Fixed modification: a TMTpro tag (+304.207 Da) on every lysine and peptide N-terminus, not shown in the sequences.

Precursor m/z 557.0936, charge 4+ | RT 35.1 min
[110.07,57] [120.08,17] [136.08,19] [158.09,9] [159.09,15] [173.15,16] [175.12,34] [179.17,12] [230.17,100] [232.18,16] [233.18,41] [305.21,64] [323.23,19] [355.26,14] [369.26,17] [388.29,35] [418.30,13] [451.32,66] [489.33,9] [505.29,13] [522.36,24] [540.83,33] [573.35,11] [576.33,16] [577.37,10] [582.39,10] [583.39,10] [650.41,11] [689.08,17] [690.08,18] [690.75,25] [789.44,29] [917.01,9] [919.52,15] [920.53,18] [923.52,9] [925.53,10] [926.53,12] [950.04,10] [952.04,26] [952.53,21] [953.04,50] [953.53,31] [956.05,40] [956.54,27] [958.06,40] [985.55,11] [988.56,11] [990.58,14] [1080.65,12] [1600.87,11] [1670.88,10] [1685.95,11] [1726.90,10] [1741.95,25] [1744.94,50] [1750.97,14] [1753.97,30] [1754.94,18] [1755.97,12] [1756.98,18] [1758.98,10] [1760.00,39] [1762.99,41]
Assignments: 451.32 -> y1, 573.35 -> y4²⁺, 369.26 -> b1²⁺, 1080.65 -> b4, 540.83 -> b4²⁺, 305.21 -> intact tag
Interpretation: KVEDMMKK 90%
PTMs: only the fixed ones | Molecular formula: C74[13C]28H177N15[15N]8O25S2 | Precursor mass error: +1.0 ppm | Bonds covered: 3 of 7 | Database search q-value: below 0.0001 | Observed mass: 2224.345 Da | Order not fixed by the main ion series: V2-D4, M5-K7

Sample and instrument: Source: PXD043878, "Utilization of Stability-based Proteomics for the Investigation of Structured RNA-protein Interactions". Species of origin: Homo sapiens. Conditions of this sample: strain: LNCaP; material: nuclear lysate. Proteolysis was carried out with trypsin. Fragmentation was carried out by HCD, with Orbitrap Exploris 480 as the instrument.